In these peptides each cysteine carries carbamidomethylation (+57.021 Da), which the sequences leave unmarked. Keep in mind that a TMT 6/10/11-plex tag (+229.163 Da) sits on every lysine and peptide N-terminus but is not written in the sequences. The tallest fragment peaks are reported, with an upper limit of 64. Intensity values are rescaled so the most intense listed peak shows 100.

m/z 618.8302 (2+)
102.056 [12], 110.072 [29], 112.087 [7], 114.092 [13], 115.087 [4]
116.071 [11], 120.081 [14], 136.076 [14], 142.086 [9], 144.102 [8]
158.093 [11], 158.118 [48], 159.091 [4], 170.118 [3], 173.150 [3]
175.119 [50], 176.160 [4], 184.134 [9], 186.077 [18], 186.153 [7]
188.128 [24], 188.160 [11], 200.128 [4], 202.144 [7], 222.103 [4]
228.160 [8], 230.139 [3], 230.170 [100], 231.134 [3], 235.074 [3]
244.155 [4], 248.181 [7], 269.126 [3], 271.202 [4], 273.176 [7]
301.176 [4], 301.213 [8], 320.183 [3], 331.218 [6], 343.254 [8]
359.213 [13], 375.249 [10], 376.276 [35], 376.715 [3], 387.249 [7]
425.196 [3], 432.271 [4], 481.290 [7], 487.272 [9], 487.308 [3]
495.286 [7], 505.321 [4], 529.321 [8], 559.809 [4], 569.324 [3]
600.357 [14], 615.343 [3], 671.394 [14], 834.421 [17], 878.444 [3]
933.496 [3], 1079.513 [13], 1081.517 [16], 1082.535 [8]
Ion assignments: 102.056 -> imm(E); 112.087 -> imm(R-NH3); 158.093 -> y1-NH3+; 175.119 -> y1+; 230.170 -> tag ion; 331.218 -> a1+; 359.213 -> b1+; 487.272 -> b2+; 600.357 -> b3+; 671.394 -> b4+; 834.421 -> b5+; 878.444 -> y7+; 933.496 -> b6+
Match: EQLAM(+31.99)VER [90%]
Modified residues: dioxidation on M5 | Molecular formula: C48[13C]4H90N13[15N]O18S | Theoretical neutral mass: 1235.6383 Da | Intensity explained: 37% | Bond coverage: 7 of 7 | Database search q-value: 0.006 | Residues the ladder does not order: none

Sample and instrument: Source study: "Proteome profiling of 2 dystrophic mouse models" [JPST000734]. The sample was sourced from Mus musculus. Sample details: strain: C57BL/6 background; material: tibialis anterior muscle; health: mixed: healthy and Duchenne muscular dystrophy models; time: 16 weeks of age; multiplexed genotypes: wild type, mdx, mdx52 (3 mice each); fraction: IEF fraction 53. The digest was prepared with trypsin. Setup: Q Exactive, HCD.